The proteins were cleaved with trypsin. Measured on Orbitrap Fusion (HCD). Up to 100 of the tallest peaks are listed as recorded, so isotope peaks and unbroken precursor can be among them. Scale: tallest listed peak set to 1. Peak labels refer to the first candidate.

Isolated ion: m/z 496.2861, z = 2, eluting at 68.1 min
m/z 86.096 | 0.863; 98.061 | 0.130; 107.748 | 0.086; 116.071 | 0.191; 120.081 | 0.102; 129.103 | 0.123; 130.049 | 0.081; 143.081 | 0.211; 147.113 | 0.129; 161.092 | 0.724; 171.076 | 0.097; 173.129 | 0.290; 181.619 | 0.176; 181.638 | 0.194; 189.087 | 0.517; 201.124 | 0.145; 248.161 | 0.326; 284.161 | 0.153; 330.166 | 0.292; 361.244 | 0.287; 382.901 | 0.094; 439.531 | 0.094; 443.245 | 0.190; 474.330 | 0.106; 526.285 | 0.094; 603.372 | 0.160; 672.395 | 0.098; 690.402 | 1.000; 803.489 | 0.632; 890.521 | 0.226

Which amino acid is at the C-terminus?
K, that is, lysine.

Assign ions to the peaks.
690.40 → y6
86.10 → L/I immonium
161.09 → a2
803.49 → y7
189.09 → b2
248.16 → y2
330.17 → int. LSE
173.13 → int. SL-28
361.24 → y3
890.52 → y8
603.37 → y5
284.16 → b3-18
201.12 → int. SL
147.11 → y1
129.10 → y1-18
474.33 → y4
672.40 → y6-18
171.08 → b2-18

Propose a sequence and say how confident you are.
1) TSLSEILTK	99%